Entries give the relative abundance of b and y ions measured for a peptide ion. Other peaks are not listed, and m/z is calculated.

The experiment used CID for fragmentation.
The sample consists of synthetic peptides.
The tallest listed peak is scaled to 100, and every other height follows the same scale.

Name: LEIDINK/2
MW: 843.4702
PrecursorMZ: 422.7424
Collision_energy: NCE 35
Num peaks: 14
147.113 1 y1
243.134 46 b2
245.137 1 y4^2
261.156 1 y2
301.679 1 y5^2
356.218 4 b3
366.200 1 y6^2
374.240 3 y3
471.245 3 b4
489.267 11 y4
584.329 1 b5
602.351 100 y5
698.372 1 b6
731.393 9 y6

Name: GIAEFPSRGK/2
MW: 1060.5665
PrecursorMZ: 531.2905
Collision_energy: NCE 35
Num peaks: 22
171.113 8 b2
204.134 1 y2
242.150 11 b3
272.664 5 y5^2
346.198 16 y6^2
360.235 3 y3
371.193 11 b4
410.719 9 y7^2
446.238 61 y8^2
447.267 25 y4
458.238 1 b9^2
502.780 18 y9^2
518.261 9 b5
544.320 100 y5
615.314 1 b6
691.389 62 y6
702.346 1 b7
820.431 18 y7
858.447 3 b8
891.468 20 y8
915.468 3 b9
1004.552 1 y9

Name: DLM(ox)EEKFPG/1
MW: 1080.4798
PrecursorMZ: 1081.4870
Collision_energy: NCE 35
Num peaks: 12
320.160 1 y3
376.154 1 b3
448.255 1 y4
505.196 3 b4
577.298 1 y5
634.239 17 b5
706.341 1 y6
762.334 10 b6
853.376 1 y7
909.402 100 b7
966.460 5 y8
1006.455 4 b8

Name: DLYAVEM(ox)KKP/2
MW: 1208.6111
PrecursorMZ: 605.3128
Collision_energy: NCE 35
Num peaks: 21
229.118 22 b2
244.166 10 y2
372.261 3 y3
374.207 6 y6^2
392.182 48 b3
409.726 5 y7^2
463.219 60 b4
491.257 71 y8^2
519.296 20 y4
547.781 100 b9^2
547.799 100 y9^2
562.287 31 b5
648.339 26 y5
691.330 15 b6
747.407 29 y6
818.444 46 y7
838.365 16 b7
966.460 26 b8
981.507 18 y8
1094.555 63 b9
1094.591 63 y9

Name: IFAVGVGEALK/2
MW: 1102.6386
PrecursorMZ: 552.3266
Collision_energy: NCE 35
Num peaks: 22
259.153 1 y5^2
260.197 2 y2
261.160 37 b2
331.234 3 y3
332.197 32 b3
386.732 2 y8^2
422.250 2 y9^2
431.265 24 b4
460.277 8 y4
488.287 7 b5
495.785 4 y10^2
517.298 29 y5
587.355 15 b6
616.366 12 y6
644.377 3 b7
673.388 89 y7
772.456 33 y8
773.419 14 b8
843.493 100 y9
844.456 39 b9
957.540 7 b10
990.562 6 y10

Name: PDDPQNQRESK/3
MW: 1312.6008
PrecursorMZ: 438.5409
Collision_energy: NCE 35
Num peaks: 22
147.113 3 y1
182.097 1 y3^2
213.087 6 b2
234.145 15 y2
324.177 13 y5^2
328.114 26 b3
363.187 6 y3
381.199 9 y6^2
425.167 7 b4
445.228 1 y7^2
493.754 100 y8^2
519.289 3 y4
540.739 47 b9^2
551.268 27 y9^2
553.225 3 b5
584.255 11 b10^2
608.781 29 y10^2
647.347 1 y5
667.268 1 b6
761.390 2 y6
889.449 1 y7
1167.503 1 b10

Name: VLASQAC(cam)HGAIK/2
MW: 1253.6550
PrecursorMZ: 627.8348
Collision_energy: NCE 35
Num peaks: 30
213.160 11 b2
260.197 5 y2
284.197 5 b3
331.234 3 y3
343.176 1 y6^2
371.229 2 b4
378.695 1 y7^2
388.255 13 y4
434.211 6 b8^2
442.724 3 y8^2
462.721 1 b9^2
486.240 34 y9^2
498.240 3 b10^2
499.287 4 b5
521.759 100 y10^2
525.314 12 y5
554.782 1 b11^2
570.325 4 b6
578.301 36 y11^2
685.345 24 y6
730.355 1 b7
756.382 44 y7
867.414 15 b8
884.441 16 y8
924.436 4 b9
971.473 27 y9
995.473 15 b10
1042.510 37 y10
1108.557 27 b11
1155.594 1 y11

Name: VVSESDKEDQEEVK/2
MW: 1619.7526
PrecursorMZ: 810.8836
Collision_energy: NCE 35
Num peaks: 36
246.181 6 y2
286.176 2 b3
373.190 1 b7^2
375.224 4 y3
415.219 1 b4
437.711 1 b8^2
495.225 1 b9^2
502.251 4 b5
502.748 4 y8^2
504.266 4 y4
559.254 1 b10^2
560.262 1 y9^2
603.778 12 y10^2
617.278 6 b6
623.775 3 b11^2
632.325 22 y5
668.299 6 y11^2
688.297 6 b12^2
711.815 100 y12^2
737.831 1 b13^2
745.373 5 b7
747.352 17 y6
761.349 20 y13^2
874.415 10 b8
876.395 23 y7
989.442 34 b9
1004.490 29 y8
1117.501 5 b10
1119.516 12 y9
1206.548 22 y10
1246.543 7 b11
1335.591 4 y11
1375.586 20 b12
1422.623 20 y12
1474.654 10 b13
1521.692 1 y13

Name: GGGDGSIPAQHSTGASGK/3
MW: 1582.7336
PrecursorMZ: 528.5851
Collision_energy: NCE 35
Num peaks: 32
172.072 3 b3
204.134 1 y2
210.116 1 y5^2
287.099 15 b4
291.166 1 y3
304.156 1 y7^2
344.120 4 b5
362.203 1 y4
372.685 3 y8^2
419.225 1 y5
431.152 6 b6
436.715 1 y9^2
472.233 4 y10^2
489.225 1 b11^2
520.760 100 y11^2
544.236 9 b7
577.302 38 y12^2
583.265 1 b13^2
607.305 1 y7
620.818 30 y13^2
641.289 2 b8
649.328 73 y14^2
706.842 20 y15^2
712.326 1 b9
735.353 14 y16^2
744.363 1 y8
763.863 1 y17^2
840.385 1 b10
872.422 1 y9
943.459 1 y10
977.444 1 b11
1040.512 1 y11

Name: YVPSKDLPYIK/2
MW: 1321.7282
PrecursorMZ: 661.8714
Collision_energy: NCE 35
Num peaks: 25
260.197 1 y2
263.139 2 b2
288.163 1 b5^2
360.192 1 b3
402.219 1 b7^2
423.260 1 y3
438.763 1 y7^2
447.224 1 b4
450.745 1 b8^2
482.279 1 y8^2
520.313 3 y4
530.805 100 y9^2
532.277 2 b9^2
575.319 1 b5
580.340 1 y10^2
633.397 4 y5
690.346 2 b6
748.424 3 y6
803.430 1 b7
876.519 1 y7
963.551 1 y8
1060.604 16 y9
1063.546 1 b9
1159.672 1 y10
1176.630 1 b10